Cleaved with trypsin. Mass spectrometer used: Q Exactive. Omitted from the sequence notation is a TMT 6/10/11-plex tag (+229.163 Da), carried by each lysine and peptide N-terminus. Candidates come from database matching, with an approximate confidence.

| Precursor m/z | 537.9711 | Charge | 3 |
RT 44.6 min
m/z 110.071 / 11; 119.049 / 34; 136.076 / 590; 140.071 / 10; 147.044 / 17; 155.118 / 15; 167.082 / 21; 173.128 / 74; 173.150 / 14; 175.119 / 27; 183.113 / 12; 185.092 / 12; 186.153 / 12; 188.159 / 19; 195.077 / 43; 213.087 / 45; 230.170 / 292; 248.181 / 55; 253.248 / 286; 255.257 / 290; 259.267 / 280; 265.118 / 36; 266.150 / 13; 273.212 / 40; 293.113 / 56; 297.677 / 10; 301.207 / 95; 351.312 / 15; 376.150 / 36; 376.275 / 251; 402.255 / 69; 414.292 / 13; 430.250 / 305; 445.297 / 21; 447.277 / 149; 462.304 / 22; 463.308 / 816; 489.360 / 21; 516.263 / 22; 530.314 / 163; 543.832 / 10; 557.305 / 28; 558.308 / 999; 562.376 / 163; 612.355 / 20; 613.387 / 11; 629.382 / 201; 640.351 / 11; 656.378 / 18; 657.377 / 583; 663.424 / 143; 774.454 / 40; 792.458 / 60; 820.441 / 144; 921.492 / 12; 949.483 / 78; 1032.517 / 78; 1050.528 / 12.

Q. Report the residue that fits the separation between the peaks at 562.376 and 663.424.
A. The distance between the peaks is 101.048, which fits the residue mass of threonine (T), 101.048.

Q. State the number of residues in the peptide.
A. Peptide length = 10 residues.

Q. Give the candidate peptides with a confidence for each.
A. AEQVYETVSK
Est. probability: 99%

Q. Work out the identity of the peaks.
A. 376.275 = y1; 463.308 = y2; 562.376 = y3; 663.424 = y4; 301.207 = b1; 430.250 = b2; 558.308 = b3; 657.377 = b4; 820.441 = b5; 949.483 = b6; 1050.528 = b7; 445.297 = y2-H2O; 774.454 = y5-H2O; 640.351 = b4-NH3; 1032.517 = b7-H2O; 273.212 = a1; 402.255 = a2; 530.314 = a3; 629.382 = a4; 921.492 = a6; 265.118 = YE-CO internal; 293.113 = YE internal; 136.076 = imm Y; 230.170 = tag ion

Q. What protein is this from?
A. HMA domain-containing protein (KIW84_062927, A0A9D5A453, Pisum sativum), residues 51 to 60.

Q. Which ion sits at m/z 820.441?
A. The peak at m/z 820.441 comes from b5, that is, the first 5 residues (AEQVY), charge 1+.

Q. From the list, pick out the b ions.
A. b1, b2, b3, b4, b5, b6 and b7.

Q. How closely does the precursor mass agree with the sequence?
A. Against the calculated m/z of 537.9713, the error is -0.4 ppm.